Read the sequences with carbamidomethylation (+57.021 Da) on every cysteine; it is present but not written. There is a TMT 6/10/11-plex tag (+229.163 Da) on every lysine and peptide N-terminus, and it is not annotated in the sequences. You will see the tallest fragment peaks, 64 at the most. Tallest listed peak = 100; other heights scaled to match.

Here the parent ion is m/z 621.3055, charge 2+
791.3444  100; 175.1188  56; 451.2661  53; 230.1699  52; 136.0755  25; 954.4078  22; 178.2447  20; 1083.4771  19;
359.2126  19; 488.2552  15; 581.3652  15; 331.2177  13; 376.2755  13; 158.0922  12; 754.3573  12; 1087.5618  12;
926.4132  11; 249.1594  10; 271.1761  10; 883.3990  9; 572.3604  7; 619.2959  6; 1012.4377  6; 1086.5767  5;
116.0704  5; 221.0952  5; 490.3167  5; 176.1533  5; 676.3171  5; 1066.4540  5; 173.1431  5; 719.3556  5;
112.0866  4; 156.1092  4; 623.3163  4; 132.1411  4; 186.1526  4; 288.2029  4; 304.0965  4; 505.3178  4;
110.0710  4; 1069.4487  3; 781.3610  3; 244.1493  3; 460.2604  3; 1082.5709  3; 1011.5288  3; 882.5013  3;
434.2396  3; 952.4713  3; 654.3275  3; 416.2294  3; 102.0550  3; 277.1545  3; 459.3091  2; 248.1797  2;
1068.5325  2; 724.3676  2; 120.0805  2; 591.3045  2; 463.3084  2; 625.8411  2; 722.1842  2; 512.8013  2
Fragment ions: 175.12 (y1 +R) | 288.20 (y2 +I) | 451.27 (y3 +Y) | 623.32 (y5 +GD) | 754.36 (y6 +M) | 883.40 (y7 +E) | 359.21 (b1 +E) | 488.26 (b2 +E) | 619.30 (b3 +M) | 676.32 (b4 +G) | 791.34 (b5 +D) | 954.41 (b6 +Y) | 158.09 (y1-NH3) | 271.18 (y2-NH3) | 434.24 (y3-NH3) | 331.22 (a1) | 460.26 (a2) | 591.30 (a3) | 926.41 (a6) | 249.16 (internal-YI-CO) | 277.15 (internal-YI) | 304.10 (internal-MGD) | 102.06 (immonium E) | 112.09 (immonium R-NH3) | 136.08 (immonium Y) | 230.17 (intact tag)
Best hit: EEMGDYIR
Certainty: 0.99
Modifications: only the fixed ones
Molecular formula: C50[13C]4H85N12[15N]O18S
Calculated mass: 1240.5961 Da
Error: +0.3 ppm
Cleavages seen: 7 of 7
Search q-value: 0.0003
Protein match: Coiled-coil domain-containing protein 93 (CCDC93, Q567U6)
Protein positions: 132-139

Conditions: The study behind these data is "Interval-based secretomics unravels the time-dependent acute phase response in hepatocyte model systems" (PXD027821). Sample organism: Homo sapiens. The sample: material: secretome (cell culture supernatant). Proteolytic enzyme: trypsin. The mass spectrometer used for acquisition was Q Exactive.